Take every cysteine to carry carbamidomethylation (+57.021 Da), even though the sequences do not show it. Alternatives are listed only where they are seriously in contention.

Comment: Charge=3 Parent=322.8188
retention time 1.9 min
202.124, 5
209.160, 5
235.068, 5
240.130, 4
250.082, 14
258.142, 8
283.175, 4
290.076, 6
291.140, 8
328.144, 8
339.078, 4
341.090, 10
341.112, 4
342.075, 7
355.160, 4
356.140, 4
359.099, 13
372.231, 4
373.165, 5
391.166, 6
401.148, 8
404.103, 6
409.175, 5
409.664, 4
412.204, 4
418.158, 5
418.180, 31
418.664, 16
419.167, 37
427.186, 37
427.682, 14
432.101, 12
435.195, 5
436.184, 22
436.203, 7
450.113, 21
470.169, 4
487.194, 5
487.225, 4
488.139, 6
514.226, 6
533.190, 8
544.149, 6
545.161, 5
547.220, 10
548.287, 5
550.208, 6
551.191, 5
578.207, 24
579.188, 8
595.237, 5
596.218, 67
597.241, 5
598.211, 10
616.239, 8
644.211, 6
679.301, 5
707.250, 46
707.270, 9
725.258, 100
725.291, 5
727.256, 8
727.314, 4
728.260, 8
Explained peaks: 258.142 -> y2-H2O, 418.180 -> y3-H2O, 418.664 -> y6-NH3^2, 419.167 -> y3-NH3, 427.186 -> y6^2, 432.101 -> int ECC-H2O, 436.184 -> y3, 450.113 -> int ECC, 514.226 -> b4-NH3, 578.207 -> y4-H2O, 579.188 -> y4-NH3, 596.218 -> y4, 707.250 -> y5-H2O, 725.258 -> y5
Likeliest peptide: LKECCEK
Confidence: 90%
Modified residues: only the fixed ones | Formula: C38H67N11O14S2 | Theoretical neutral mass: 965.4310 Da | Precursor mass error: +3.6 ppm | Precursor neutral mass: 965.435 Da

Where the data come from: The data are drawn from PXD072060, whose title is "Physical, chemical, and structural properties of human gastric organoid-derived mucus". Species listed for the study: Homo sapiens and Sus scrofa domesticus. Cleaved with trypsin. Spectra were acquired on Bruker Daltonics timsTOF series.